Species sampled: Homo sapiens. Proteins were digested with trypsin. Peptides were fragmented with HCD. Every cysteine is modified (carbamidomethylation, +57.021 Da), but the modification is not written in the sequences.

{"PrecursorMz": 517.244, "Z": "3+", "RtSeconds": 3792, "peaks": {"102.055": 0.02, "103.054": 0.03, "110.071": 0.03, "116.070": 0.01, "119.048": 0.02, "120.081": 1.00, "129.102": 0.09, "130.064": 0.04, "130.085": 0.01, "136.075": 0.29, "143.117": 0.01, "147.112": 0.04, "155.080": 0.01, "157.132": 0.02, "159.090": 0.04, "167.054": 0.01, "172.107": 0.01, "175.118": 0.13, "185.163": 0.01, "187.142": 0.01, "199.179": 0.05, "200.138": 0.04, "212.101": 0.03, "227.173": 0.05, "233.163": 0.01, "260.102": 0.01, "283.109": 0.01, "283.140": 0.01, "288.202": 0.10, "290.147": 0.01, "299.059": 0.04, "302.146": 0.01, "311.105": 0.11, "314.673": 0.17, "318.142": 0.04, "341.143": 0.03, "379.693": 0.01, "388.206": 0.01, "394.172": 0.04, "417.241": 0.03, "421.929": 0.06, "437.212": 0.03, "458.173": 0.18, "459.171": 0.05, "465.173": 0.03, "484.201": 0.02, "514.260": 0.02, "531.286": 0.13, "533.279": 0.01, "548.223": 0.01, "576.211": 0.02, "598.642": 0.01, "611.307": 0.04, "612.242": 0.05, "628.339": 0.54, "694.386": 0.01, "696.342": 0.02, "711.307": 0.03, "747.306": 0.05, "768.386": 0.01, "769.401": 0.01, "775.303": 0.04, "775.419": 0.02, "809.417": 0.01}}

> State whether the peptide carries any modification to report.
Yes, as follows: oxidation on M1.

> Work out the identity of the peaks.
175.118 = y1 | 288.202 = y2 | 417.241 = y3 | 531.286 = y4 | 628.339 = y5 | 314.673 = y5^2 | 388.206 = y6^2 | 311.105 = b2 | 458.173 = b3 | 612.242 = b5 | 775.303 = b6 | 514.260 = y4-NH3 | 611.307 = y5-NH3 | 379.693 = y6-NH3^2 | 394.172 = b3-CH4SO | 711.307 = b6-CH4SO | 283.109 = a2 | 155.080 = internal PG | 212.101 = internal PN | 318.142 = internal PGY | 341.143 = internal PNE | 102.055 = Imm-E | 120.081 = Imm-F | 136.075 = Imm-Y

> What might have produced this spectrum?
M[+15.9949]YFPGYFPNELR, very high

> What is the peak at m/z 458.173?
m/z 458.173, ion b3, the first 3 residues (MYF), charge 1+.

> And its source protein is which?
Izumo sperm-egg fusion protein 4 (IZUMO4, Q1ZYL8), residues 96 to 107.

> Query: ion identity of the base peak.
m/z 120.081 = Imm-F; the immonium ion of phenylalanine.